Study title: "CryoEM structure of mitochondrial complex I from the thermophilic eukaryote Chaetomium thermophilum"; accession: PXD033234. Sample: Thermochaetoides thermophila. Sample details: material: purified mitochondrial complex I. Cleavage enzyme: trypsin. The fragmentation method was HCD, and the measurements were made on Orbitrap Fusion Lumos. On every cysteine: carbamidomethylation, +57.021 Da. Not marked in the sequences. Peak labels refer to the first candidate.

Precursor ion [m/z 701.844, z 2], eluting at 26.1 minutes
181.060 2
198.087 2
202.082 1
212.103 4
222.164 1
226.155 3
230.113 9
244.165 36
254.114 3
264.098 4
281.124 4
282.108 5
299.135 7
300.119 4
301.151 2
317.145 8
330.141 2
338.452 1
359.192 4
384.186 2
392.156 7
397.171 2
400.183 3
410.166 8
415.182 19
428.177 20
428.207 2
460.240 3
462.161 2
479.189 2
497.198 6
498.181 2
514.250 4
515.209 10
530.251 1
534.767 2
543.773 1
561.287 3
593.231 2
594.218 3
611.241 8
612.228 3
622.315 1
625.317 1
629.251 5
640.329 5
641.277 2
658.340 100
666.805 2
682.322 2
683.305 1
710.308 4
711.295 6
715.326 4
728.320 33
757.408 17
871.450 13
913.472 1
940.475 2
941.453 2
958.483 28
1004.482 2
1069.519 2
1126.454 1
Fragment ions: 244.165: y_2 +PK, 359.192: y_3 +D, 460.240: y_4 +T, 561.287: y_5 +T, 658.340: y_6 +P, 757.408: y_7 +V, 871.450: y_8 +N, 958.483: y_9 +S, 543.773: y_10++ +Q, 317.145: b_3 +QST, 226.155: y_2-H2O, 640.329: y_6-H2O, 940.475: y_9-H2O, 941.453: y_9-NH3, 1069.519: y_10-NH3, 534.767: y_10-H2O++, 198.087: b_2-H2O, 299.135: b_3-H2O, 300.119: b_3-NH3, 428.177: b_4-NH3, 515.209: b_5-NH3, 629.251: b_6-NH3, 728.320: b_7-NH3, 202.082: internal SN, 212.103: internal TQ-H2O, 230.113: internal TQ, 301.151: internal SNV, 330.141: internal QSN, 415.182: internal PTTD
Rank 1: QSTQSNVPTTDPK - confident, 99%
Chemical formula: C57H95N17O24
Theoretical neutral mass: 1401.6736 Da
Cleavages seen: 9 of 12
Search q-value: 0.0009
Protein: ATP synthase subunit 4 (CTHT_0003360, G0RZL3)
Protein positions: 36-48
Specificity: one end was not made by the enzyme
Stretches of unproven order: Q1-T3, P12-K13